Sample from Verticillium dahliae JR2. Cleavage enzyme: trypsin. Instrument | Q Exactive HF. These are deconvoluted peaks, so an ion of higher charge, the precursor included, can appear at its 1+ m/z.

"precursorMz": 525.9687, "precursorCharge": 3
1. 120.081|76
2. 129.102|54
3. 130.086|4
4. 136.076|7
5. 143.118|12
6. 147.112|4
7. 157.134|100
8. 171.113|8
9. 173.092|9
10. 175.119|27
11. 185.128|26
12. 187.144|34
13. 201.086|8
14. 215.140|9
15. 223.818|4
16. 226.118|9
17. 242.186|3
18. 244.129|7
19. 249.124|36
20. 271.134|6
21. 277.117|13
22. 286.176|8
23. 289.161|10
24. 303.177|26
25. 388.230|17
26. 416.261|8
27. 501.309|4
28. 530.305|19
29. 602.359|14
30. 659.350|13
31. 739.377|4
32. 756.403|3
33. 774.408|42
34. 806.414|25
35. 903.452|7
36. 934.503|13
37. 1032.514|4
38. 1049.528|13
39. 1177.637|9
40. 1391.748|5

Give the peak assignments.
[(120.081, "F immonium"), (143.118, "internal-LG-CO"), (157.134, "a2"), (171.113, "internal-LG"), (175.119, "y1"), (185.128, "b2"), (187.144, "internal-IT-CO"), (215.140, "internal-IT"), (242.186, "internal-LK"), (244.129, "internal-KD"), (249.124, "internal-FE-CO"), (277.117, "internal-FE"), (286.176, "b3"), (303.177, "y3"), (416.261, "y4"), (530.305, "y5"), (659.350, "y6"), (806.414, "y7"), (934.503, "y8"), (1032.514, "y9-NH3"), (1049.528, "y9"), (1177.637, "y10"), (1391.748, "y12")]

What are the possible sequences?
AITLKDKFENLGAR (confidence 0.99)

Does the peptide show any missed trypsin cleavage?
The missed-cleavage count is 2, with no cut after K5 and K7.

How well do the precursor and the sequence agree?
The m/z calculates to 525.9666, so the error is +3.9 ppm.

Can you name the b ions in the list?
b2 and b3.

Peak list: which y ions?
y1, y3, y4, y5, y6, y7, y8, y9, y10 and y12.